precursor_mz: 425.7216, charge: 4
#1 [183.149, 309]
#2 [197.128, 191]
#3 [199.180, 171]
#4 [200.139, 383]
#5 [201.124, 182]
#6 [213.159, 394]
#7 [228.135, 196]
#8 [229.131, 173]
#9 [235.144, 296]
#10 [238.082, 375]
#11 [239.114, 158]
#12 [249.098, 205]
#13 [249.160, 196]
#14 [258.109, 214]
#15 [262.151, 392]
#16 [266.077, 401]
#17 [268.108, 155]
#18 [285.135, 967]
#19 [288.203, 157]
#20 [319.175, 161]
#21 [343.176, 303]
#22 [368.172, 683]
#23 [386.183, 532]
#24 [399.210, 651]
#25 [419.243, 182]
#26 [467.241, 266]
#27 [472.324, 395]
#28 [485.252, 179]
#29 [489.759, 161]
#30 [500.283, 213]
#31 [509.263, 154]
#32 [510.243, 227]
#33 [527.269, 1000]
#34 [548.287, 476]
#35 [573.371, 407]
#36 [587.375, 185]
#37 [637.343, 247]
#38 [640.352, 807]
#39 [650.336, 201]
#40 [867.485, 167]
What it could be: {"FHTVYGQNLLQHSR": "99%"}
PTMs: none | Theoretical neutral mass: 1698.8590 Da | Matched intensity: 53% | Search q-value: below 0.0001 | Protein match: Ribonuclease Y (rny, Q8KEF5) | Position in protein: 332-345 | Taxon: Chlorobaculum tepidum | Precursor neutral mass: 1698.857 Da | Order not fixed by the main ion series: F1-H2, Y5-Q7, N8-L9, S13-R14
Peak assignments: {"internal-NL-CO": 200.139, "internal-TV": 201.124, "internal-NL": 228.135, "internal-HT": 239.114, "y2": 262.151, "b2": 285.135, "b3-H2O": 368.172, "b3": 386.183, "y3": 399.210, "b4-H2O": 467.241, "b4": 485.252, "y8-NH3(2+)": 489.759, "y4-NH3": 510.243, "y4": 527.269, "y5": 640.352, "y7": 867.485}

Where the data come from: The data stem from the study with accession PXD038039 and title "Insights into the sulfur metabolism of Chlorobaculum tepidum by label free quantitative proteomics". The analysed material came from Chlorobaculum tepidum TLS. Sample conditions: material: whole cell lysate; time: 20 hours post incubation. Digestion: trypsin. Spectra were acquired by HCD fragmentation.